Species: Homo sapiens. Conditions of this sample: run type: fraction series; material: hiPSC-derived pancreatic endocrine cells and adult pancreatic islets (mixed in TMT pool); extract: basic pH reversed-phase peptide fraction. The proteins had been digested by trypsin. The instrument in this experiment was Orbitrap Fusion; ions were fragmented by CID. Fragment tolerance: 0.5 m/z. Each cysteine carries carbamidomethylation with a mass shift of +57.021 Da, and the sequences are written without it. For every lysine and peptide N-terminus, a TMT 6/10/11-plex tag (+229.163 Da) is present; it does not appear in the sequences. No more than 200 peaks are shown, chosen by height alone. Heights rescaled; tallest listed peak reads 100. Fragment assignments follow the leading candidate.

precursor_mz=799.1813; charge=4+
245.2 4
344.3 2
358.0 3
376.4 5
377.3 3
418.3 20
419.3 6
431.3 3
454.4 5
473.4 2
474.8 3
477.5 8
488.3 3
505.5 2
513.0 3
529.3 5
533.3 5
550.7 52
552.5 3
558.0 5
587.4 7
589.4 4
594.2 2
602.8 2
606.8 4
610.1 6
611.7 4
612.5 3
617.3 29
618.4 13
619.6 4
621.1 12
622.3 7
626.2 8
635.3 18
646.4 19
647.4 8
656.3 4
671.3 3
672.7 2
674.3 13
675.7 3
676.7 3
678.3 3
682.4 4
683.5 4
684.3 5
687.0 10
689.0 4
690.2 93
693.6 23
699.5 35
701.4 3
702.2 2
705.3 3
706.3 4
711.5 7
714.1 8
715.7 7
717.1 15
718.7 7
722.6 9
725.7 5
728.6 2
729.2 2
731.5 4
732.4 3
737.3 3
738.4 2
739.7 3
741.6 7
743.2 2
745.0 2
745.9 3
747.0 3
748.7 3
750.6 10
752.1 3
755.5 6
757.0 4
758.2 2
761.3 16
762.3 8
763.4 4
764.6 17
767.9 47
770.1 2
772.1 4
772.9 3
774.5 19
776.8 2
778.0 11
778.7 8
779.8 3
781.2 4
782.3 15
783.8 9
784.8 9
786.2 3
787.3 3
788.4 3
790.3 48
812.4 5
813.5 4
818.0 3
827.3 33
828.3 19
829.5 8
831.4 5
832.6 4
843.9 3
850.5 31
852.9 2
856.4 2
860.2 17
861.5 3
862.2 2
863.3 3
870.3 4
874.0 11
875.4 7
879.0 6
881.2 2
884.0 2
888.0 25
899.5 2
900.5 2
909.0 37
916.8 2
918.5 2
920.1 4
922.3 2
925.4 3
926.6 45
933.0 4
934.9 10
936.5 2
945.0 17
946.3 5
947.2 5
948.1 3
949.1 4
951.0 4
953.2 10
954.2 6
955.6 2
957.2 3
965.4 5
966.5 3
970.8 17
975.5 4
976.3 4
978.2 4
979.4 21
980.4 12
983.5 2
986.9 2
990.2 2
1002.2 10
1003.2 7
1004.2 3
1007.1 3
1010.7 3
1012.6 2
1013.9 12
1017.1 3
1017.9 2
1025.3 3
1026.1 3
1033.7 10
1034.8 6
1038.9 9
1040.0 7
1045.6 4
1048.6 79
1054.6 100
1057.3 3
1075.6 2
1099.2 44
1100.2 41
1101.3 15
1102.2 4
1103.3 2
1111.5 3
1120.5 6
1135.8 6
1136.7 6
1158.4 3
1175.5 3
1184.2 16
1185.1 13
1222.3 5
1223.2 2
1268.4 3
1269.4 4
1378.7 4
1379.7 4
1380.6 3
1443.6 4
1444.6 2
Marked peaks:
mz,ion
418.3,y4
533.3,y5 +D
646.4,y6 +L
761.3,y7 +D
550.7,y11^2
1184.2,y22^2
431.3,b2 +NS
488.3,b3 +G
617.3,b4 +E
827.3,b6 +PL
690.2,b9^2 +PPK
979.4,b16^2
699.5,b17^3 +H
750.6,b19^3 +PG
850.5,b22^3 +ALD
926.6,b24^3 +LD
970.8,b16-H2O^2
860.2,y18^2 or y24^3
888.0,b14^2 or b23^3
419.3,y4 isotope
618.4,b4 isotope
647.4,y6 isotope
762.3,y7 isotope
828.3,b6 isotope
Putative IDs: {"NSGEPLPPKPGPGSPSHPGALDLDGVSR": "confident, 99%"}
Modifications: only the fixed ones
Mass error: +0.9 ppm
Explained intensity: 30%
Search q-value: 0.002
Taxon: Homo sapiens
Observed mass: 3192.696 Da
Order taken from the database: N1-S2, P5-L6, P7-K9, P10-S16, P18-G19, A20-L21, G25-R28